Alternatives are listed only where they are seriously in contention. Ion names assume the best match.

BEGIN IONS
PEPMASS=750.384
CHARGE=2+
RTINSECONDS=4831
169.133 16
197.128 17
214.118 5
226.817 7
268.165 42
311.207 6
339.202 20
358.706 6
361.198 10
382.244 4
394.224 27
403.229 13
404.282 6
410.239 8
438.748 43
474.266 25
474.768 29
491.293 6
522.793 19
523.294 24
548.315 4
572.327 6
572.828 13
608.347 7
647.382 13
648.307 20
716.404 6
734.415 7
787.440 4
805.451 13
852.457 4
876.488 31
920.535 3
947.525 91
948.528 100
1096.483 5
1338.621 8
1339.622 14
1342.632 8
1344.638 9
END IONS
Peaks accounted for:
ion	m/z
y2	361.198
y5	648.307
y8	1096.483
b1	404.282
b4	852.457
Likeliest peptide: (+304.21)-VWFDGTEWR
ID confidence: 0.90
Mods: a TMTpro tag on the N-terminus; Chemical formula: C65[13C]7H99N15[15N]2O18; Monoisotopic mass: 1498.7530 Da; Matched intensity: 6%; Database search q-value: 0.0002; Order not fixed by the main ion series: W2-D4, G5-E7, W8-R9

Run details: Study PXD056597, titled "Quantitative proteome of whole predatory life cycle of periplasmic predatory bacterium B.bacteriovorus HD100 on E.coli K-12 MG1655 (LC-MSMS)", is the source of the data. The sample was prepared from Bdellovibrio bacteriovorus HD100. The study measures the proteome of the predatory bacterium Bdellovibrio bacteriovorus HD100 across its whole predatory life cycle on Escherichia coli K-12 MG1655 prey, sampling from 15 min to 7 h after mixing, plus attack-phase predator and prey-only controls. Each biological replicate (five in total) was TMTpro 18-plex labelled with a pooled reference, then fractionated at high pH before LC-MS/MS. Conditions of this sample: strain: HD100 and K-12 MG1655; material: cell pellet; genotype: wild type; medium: Ca/HEPES buffer. The proteins underwent trypsin digestion. Instrument for these spectra: Orbitrap Fusion Lumos.